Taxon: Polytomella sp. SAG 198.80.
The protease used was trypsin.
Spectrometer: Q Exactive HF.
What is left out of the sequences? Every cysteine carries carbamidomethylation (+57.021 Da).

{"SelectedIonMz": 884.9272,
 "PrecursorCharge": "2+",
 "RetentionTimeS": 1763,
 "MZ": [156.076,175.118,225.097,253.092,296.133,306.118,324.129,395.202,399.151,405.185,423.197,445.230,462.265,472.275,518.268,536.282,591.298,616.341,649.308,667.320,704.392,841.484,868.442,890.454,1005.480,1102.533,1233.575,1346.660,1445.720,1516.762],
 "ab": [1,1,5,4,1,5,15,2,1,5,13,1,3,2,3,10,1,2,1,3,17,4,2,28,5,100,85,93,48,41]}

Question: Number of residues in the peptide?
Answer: It contains 16 residues.

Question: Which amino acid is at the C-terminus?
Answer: Arginine, R.

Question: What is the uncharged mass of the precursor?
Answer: Mass (neutral) 1767.840 Da, computed as (m/z − 1.00728) × 2.

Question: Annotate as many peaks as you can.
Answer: {"175.118": "y1 +R", "462.265": "y4 +STV", "704.392": "y6 +IE", "890.454": "y8 +AD", "1005.480": "y9 +D", "1102.533": "y10 +P", "1233.575": "y11 +M", "1346.660": "y12 +I", "1445.720": "y13 +V", "1516.762": "y14 +A", "253.092": "b2 +N[Deamidated]H", "324.129": "b3 +A", "423.197": "b4 +V", "536.282": "b5 +I", "667.320": "b6 +M", "306.118": "b3-H2O", "405.185": "b4-H2O", "518.268": "b5-H2O", "649.308": "b6-H2O", "225.097": "a2", "296.133": "a3", "395.202": "a4", "399.151": "int. PDAD"}

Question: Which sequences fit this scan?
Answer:
#1 N[Deamidated]HAVIMPDADIESTVR | almost certain

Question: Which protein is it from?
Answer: methylmalonate-semialdehyde dehydrogenase (CoA acylating) (PPAR00522_LOCUS416, A0A7S0UIT6, Polytomella parva), residues 297 to 312.